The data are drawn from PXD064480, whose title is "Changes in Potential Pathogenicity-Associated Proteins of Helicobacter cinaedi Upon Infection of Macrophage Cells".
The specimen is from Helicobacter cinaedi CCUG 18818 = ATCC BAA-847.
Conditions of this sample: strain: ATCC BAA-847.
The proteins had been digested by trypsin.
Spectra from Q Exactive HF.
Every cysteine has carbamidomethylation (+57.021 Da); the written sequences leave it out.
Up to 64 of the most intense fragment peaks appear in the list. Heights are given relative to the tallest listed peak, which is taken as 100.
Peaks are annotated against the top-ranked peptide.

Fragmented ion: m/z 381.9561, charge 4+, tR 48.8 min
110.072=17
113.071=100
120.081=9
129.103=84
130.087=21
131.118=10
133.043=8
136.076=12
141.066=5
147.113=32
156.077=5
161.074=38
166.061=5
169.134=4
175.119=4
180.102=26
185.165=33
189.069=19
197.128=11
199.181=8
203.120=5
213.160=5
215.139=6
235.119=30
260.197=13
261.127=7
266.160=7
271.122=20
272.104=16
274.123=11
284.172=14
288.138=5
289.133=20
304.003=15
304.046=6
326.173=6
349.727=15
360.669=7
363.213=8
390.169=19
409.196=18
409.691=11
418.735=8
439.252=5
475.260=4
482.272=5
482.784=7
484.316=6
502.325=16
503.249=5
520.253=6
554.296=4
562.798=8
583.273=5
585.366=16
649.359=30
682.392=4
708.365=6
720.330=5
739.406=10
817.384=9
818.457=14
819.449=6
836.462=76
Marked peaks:
129.103  y1-H2O
836.462  y8
161.074  a2
147.113  y1
130.087  y1-NH3
189.069  b2
110.072  Imm-H
284.172  y2
818.457  y8-H2O
739.406  y7
363.213  y3-H2O
133.043  Imm-C(cam)
562.798  y10++
418.735  y8++
482.784  y9++
266.160  y2-H2O
482.272  y4
288.138  b3
682.392  y6
Peptide candidates:
#1 GMVLCKPGSITPHK	firm
Molecular formula: C66H113N19O18S2; Calculated mass: 1523.7952 Da; Precursor mass error: +0.0 ppm; Intensity explained: 40%; Cleavages seen: 10 of 13; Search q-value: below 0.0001; Source protein: Elongation factor Tu (tuf, A0AAI8QHM7); Residues: 295-308; Neutral mass: 1523.795 Da; Stretches of unproven order: G1-M2, S9-I10, T11-P12